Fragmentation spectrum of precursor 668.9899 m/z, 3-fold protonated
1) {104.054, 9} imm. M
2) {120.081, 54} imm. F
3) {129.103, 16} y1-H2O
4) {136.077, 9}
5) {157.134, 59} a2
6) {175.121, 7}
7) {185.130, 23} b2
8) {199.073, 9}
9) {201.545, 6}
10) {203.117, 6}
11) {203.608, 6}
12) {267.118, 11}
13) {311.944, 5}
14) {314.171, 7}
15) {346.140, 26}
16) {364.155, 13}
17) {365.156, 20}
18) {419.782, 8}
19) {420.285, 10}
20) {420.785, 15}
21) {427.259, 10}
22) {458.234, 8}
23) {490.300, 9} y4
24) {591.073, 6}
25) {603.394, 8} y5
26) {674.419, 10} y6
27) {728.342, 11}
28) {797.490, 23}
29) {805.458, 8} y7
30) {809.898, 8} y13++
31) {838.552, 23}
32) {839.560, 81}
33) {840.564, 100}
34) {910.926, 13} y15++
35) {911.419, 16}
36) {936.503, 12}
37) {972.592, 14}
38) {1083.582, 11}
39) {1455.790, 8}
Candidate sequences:
#1 AISDFENEFM[Oxidation]MALTNKK (confidence 0.75)
#2 AISDFENEFMM[Oxidation]ALTNKK (confidence 0.10)
The doubt is over which residue is modified.
Neutral mass: 2003.948 Da

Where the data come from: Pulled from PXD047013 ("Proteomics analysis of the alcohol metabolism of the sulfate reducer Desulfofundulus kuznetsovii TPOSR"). The sample was obtained from Desulfofundulus sp. TPOSR. The sample: strain: TPOSR (DSM 110707); genome: GCF_011393055.1; material: cells; treatment: lactate (20 mM) as electron donor; time: mid-exponential phase. Proteins were subjected to digestion with trypsin. Which instrument and fragmentation? Orbitrap Exploris 480 and HCD.